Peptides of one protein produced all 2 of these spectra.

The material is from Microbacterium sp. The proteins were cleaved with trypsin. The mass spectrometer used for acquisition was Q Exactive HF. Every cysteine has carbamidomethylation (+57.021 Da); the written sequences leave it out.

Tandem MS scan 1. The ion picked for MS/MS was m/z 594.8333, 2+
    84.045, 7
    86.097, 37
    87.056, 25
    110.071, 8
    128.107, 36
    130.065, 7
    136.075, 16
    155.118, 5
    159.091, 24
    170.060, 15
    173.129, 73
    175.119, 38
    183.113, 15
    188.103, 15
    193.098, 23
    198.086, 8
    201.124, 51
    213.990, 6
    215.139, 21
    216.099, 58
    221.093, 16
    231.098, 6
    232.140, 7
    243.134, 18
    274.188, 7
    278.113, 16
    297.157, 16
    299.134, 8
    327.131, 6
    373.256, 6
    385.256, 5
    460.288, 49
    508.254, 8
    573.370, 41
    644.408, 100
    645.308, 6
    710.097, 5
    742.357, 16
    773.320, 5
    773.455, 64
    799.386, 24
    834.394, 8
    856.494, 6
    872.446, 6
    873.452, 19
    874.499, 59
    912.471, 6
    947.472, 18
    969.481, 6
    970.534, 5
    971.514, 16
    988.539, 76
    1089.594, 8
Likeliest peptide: VTNTEAISVVR
Confidence: near certain
Runners-up: n/a
Fragment assignments: 175.119 is y1 | 274.188 is y2 | 373.256 is y3 | 460.288 is y4 | 573.370 is y5 | 644.408 is y6 | 773.455 is y7 | 874.499 is y8 | 988.539 is y9 | 1089.594 is y10 | 201.124 is b2 | 856.494 is y8-H2O | 970.534 is y9-H2O | 971.514 is y9-NH3 | 183.113 is b2-H2O | 297.157 is b3-H2O | 799.386 is b8-NH3 | 173.129 is a2 | 188.103 is TN-CO internal | 198.086 is TN-H2O internal | 216.099 is TN internal | 231.098 is TE internal | 84.045 is Imm-E-H2O | 86.097 is Imm-L/I | 87.056 is Imm-N
Probable second peptide in the scan: GYGLGPHFEGR, 2+, precursor 595.29. Ions: 221.093 is b2 | 232.140 is y2 | 278.113 is b3 | 508.254 is y4 | 645.308 is y5 | 912.471 is y8

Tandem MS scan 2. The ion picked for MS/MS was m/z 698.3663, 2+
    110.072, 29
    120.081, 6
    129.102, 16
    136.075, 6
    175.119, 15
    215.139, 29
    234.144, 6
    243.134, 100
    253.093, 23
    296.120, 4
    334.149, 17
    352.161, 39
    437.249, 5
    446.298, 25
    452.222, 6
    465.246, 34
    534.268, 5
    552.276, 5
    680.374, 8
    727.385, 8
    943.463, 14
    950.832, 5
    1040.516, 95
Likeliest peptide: LEIPSEFKGGYR
Confidence: near certain
Runners-up: n/a
Fragment assignments: 175.119 is y1 | 452.222 is y4 | 727.385 is y6 | 943.463 is y8 | 1040.516 is y9 | 243.134 is b2 | 215.139 is a2 | 120.081 is Imm-F | 136.075 is Imm-Y

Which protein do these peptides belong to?
Acetylglutamate kinase (argB, A0ACD4B9X3, Microbacterium maritypicum).

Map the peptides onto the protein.
LEIPSEFKGGYR (83-94), VTNTEAISVVR (95-105).

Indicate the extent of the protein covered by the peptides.
Covered: 23 of 305 residues = 8%.